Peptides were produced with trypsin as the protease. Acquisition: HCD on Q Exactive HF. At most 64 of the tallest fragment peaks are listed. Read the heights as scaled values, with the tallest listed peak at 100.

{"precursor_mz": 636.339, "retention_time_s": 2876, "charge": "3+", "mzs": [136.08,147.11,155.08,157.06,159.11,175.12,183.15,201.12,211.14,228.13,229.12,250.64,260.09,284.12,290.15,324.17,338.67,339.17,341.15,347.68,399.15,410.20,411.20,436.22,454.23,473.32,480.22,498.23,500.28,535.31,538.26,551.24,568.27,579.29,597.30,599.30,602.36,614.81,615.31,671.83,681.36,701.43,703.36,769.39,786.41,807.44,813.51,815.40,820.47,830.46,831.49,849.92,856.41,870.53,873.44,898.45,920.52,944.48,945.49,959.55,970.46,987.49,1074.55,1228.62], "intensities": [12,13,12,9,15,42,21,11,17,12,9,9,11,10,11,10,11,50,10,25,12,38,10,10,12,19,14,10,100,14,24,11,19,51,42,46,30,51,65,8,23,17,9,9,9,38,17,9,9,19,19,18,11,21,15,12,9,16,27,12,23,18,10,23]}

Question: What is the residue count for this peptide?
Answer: Its length is 17 residues.

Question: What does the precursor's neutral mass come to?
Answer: Neutral mass = 3 × (m/z − 1.00728) = 1905.995 Da.

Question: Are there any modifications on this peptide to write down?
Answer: Yep: carbamylation on K12.

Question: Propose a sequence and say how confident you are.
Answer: SVHSSVPLLNSK[Carbamyl]DPIDR
P(correct): 90%
Other contenders: none

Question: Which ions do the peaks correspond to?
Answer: 159.11 [a2]; 175.12 [y1]; 183.15 [internal PL-CO]; 201.12 [internal ID-CO]; 211.14 [internal PL]; 228.13 [internal LN]; 229.12 [internal ID]; 250.64 [y4 2+]; 290.15 [y2]; 324.17 [b3]; 338.67 [b7-H2O 2+]; 347.68 [b7 2+]; 411.20 [b4]; 480.22 [b5-H2O]; 498.23 [b5]; 500.28 [y4]; 579.29 [b6-H2O]; 597.30 [b6]; 615.31 [y5]; 769.39 [y6-NH3]; 786.41 [y6]; 807.44 [b8]; 856.41 [y7-NH3]; 873.44 [y7]; 920.52 [b9]; 970.46 [y8-NH3]; 987.49 [y8]

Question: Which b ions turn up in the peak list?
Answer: b3, b4, b5, b6, b7, b8 and b9.